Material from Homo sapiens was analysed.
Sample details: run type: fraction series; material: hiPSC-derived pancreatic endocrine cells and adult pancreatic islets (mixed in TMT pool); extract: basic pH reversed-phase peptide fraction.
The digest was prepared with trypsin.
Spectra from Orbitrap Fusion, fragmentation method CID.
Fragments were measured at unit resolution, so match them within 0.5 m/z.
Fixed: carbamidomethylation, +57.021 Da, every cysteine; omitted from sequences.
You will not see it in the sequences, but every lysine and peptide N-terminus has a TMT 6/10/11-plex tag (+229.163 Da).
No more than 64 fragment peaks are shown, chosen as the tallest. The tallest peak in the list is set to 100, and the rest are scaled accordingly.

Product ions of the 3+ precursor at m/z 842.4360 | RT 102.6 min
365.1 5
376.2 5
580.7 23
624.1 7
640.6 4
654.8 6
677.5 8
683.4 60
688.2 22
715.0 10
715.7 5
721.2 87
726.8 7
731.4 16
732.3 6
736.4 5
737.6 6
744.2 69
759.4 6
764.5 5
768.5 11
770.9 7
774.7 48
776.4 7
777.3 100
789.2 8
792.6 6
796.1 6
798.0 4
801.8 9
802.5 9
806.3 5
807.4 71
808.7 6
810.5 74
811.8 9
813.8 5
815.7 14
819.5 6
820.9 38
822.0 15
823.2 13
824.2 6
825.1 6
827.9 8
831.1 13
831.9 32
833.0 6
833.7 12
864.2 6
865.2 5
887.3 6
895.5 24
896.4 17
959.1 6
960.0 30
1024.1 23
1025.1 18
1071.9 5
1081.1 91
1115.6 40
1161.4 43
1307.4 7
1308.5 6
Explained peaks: b15²⁺ at 1081.1, b10²⁺ at 774.7, b16²⁺ at 1161.4, b11²⁺ at 831.9, b13²⁺ at 960.0, b12²⁺ at 895.5, b6²⁺ at 580.7, b8²⁺ at 688.2, b9²⁺ at 731.4, y6 at 736.4, y3 at 365.1
Proposed sequence: TEDNKLSQSSIQQ[Deamidated]ELCVS
Match confidence: 65%
Could also be: TEDNKLSQSSIQ[Deamidated]QELCVS - 10%; TEDNKLSQSSIQQELCVS at M+1 - 10%
Organism: Homo sapiens
Observed mass: 2524.286 Da